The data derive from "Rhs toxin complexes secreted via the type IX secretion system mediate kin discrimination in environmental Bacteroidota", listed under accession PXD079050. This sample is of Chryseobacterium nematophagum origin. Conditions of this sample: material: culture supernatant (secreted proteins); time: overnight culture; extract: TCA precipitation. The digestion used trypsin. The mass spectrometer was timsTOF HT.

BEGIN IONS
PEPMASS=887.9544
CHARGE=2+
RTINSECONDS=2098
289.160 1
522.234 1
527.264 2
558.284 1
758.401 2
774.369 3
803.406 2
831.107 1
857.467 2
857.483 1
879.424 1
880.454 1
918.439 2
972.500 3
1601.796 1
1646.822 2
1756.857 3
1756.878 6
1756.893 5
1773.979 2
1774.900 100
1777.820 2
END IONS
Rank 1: KVSQDSLVDYINEHK 90%
Monoisotopic mass: 1773.8897 Da; Precursor error: +2.5 ppm; Matched intensity: 83%; Residues whose order the peaks leave open: S3-D5, S6-L7, Y10-I11, N12-K15
Peaks accounted for: {"precursor": 1774.900, "y13 2+": 774.369, "b9": 972.500, "b7": 758.401, "y6": 803.406, "y4": 527.264, "y7": 918.439, "y14": 1646.822, "b8": 857.467, "precursor-NH3 2+": 879.424, "b5": 558.284}